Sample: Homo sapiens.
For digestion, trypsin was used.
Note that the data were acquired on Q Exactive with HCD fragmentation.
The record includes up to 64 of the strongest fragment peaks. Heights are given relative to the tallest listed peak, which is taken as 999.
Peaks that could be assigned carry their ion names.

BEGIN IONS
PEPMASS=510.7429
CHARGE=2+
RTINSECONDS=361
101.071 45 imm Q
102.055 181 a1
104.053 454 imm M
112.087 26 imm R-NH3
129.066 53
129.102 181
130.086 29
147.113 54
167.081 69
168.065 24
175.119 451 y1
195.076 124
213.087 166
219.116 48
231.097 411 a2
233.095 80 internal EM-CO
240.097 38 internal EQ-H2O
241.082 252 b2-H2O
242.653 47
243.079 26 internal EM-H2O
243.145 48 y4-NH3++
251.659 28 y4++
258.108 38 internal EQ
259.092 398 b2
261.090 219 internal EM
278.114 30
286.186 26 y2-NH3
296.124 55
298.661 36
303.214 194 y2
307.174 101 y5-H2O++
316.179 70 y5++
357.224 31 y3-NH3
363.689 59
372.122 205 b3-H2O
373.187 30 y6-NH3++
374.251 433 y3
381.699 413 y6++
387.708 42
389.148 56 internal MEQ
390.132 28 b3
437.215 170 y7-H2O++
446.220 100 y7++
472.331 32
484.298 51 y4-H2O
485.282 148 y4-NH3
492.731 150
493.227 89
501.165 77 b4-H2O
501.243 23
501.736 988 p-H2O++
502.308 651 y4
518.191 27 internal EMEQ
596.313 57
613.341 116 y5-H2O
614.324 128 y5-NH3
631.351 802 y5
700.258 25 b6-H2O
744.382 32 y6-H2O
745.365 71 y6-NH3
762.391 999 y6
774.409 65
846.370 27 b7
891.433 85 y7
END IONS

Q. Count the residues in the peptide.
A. Peptide length = 8 residues.

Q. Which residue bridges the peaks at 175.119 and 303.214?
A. A gap of 128.095 fits lysine (K), residue mass 128.095.

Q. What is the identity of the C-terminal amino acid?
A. Arginine, symbol R.

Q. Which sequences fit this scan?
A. EEMEQAKR
Estimated confidence: high

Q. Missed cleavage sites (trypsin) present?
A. 1 (after K7).

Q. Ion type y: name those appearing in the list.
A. y1, y2, y3, y4, y5, y6 and y7.

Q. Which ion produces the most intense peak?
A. mz=762.391; ion=y6; description=the last 6 residues (MEQAKR), charge 1+